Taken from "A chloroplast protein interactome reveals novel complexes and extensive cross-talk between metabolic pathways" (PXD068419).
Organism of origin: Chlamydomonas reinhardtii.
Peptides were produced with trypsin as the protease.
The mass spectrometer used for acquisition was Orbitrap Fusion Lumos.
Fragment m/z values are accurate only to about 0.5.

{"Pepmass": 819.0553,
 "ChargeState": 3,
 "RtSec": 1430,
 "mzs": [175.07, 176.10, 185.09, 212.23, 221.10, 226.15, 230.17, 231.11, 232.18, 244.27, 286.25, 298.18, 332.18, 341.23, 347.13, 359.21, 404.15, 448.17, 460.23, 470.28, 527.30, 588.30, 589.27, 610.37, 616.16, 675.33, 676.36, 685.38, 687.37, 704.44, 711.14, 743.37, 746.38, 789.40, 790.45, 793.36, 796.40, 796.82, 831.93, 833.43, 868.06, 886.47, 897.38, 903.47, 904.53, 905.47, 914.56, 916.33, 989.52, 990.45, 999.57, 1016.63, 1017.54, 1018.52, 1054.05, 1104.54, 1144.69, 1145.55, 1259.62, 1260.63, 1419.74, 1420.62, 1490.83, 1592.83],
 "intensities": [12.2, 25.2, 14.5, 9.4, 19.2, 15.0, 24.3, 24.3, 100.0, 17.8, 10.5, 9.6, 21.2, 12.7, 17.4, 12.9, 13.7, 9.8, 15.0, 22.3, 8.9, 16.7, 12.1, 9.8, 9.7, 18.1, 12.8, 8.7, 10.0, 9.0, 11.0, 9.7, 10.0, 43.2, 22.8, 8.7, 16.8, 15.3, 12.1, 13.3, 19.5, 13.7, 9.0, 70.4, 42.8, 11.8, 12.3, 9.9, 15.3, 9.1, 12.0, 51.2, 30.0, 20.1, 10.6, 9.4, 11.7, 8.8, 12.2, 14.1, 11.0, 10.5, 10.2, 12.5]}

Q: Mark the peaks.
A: 175.07 [y1], 232.18 [y2], 347.13 [y3], 460.23 [y4], 588.30 [y5], 675.33 [y6], 789.40 [y7], 903.47 [y8], 1016.63 [y9], 1144.69 [y10], 1259.62 [y11], 1419.74 [y12], 1490.83 [y13], 796.40 [y14++], 831.93 [y15++], 793.36 [b7], 332.18 [b3-H2O], 221.10 [a2], 989.52 [y18++ or b18-H2O++], 790.45 [y7 iso1], 904.53 [y8 iso1], 1017.54 [y9 iso1], 1145.55 [y10 iso1], 1420.62 [y12 iso1]

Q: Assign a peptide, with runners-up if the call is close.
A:
1. FTTKEDAATAC[Carbamidomethyl]DKLNNSQIDGR [0.99]

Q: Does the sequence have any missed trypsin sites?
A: Number missed: 2, directly after K4 and K13.